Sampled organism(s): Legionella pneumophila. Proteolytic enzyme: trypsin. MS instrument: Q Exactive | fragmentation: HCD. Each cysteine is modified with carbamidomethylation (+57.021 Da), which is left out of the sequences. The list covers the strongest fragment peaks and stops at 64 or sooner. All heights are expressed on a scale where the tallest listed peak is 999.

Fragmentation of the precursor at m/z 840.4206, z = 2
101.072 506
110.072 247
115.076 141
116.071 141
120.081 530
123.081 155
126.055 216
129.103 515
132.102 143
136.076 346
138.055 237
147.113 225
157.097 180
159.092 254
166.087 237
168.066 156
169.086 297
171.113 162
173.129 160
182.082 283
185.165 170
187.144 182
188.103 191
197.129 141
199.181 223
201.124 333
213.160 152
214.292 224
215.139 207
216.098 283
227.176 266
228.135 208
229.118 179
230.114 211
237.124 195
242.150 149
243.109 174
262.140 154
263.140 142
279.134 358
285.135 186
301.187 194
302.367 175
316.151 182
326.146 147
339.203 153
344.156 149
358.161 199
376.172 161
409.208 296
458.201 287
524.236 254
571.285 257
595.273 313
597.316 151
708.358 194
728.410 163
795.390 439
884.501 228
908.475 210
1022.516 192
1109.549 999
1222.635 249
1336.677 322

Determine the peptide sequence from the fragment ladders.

The precursor has m/z 840.4206 and charge 2+, which gives a neutral mass of 1678.827 Da.

Reading from the C-terminal end, the y series starts at water plus a proton (19.018):
y1 147.113: +128.095 = K
y2 262.140: +115.027 = D
y3 409.208: +147.068 = F
y4 524.236: +115.028 = D
y5 595.273: +71.037 = A
y6 708.358: +113.085 = L/I
y7 795.390: +87.032 = S
y8 908.475: +113.085 = L/I
y9 1022.516: +114.041 = N
y10 1109.549: +87.033 = S
y11 1222.635: +113.086 = L/I
y12 1336.677: +114.042 = N
From: last y ion; to: whole peptide (MH+); difference: 343.16 = a gap of unknown composition

b series, reading in from the N-terminus, initial value a proton (1.007):
b2 216.098: +215.091 = tentatively N + T, or Q + S, order unknown
b3 344.156: +128.058 = Q
b4 458.201: +114.045 = N
b5 571.285: +113.084 = L/I

Sequence with mass gaps: [gap 215.091]QNLSNLSLADFDK. Leu and Ile weigh the same, so both are written L.

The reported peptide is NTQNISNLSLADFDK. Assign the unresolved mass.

- NT: calculated 215.091, observed 215.091
Total: 1678.816 Da calculated, 1678.827 Da from the precursor.

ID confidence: 0.99
Annotated peaks: 147.113 (y1), 262.140 (y2), 409.208 (y3), 524.236 (y4), 595.273 (y5), 708.358 (y6), 795.390 (y7), 908.475 (y8), 1022.516 (y9), 1109.549 (y10), 1222.635 (y11), 1336.677 (y12), 216.098 (b2), 344.156 (b3), 458.201 (b4), 571.285 (b5), 129.103 (y1-H2O), 326.146 (b3-H2O), 188.103 (a2), 101.072 (imm Q), 120.081 (imm F)